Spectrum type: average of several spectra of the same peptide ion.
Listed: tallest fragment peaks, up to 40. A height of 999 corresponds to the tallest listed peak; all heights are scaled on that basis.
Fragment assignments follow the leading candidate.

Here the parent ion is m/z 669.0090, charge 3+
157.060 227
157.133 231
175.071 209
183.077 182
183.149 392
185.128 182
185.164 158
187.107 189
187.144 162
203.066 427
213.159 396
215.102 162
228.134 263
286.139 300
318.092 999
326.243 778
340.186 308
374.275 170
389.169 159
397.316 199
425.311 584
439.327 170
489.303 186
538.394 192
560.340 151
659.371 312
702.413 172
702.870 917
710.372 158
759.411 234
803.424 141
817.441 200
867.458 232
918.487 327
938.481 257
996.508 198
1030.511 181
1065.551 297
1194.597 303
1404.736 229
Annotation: 374.28 [y3 +KVK]; 489.30 [y4 +N(+0.98)]; 560.34 [y5 +A]; 702.41 [y7 +AA]; 817.44 [y8 +D]; 918.49 [y9 +T]; 1065.55 [y10 +F]; 1194.60 [y11 +E]; 1404.74 [y13 +PL]; 702.87 [y13^2]; 759.41 [y14^2 +L]; 203.07 [b2 +SD]; 318.09 [b3 +D]; 175.07 [a2]; 157.13 [internal-AL-CO]; 185.13 [internal-AL]; 187.11 [internal-DV-CO]; 215.10 [internal-DV]; 286.14 [internal-DVA]; 340.19 [internal-PLE]
Ranking:
1. SDDVALPLEFTDAAAN(+0.98)KVK 99%
Modified residues: deamidation on N16; Formula: C88H141N21O32; Monoisotopic mass: 2004.0052 Da; Matched intensity: 54%; Backbone bonds with an ion: 12 of 18

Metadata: The sample comes from Escherichia coli. The fragments were produced by HCD.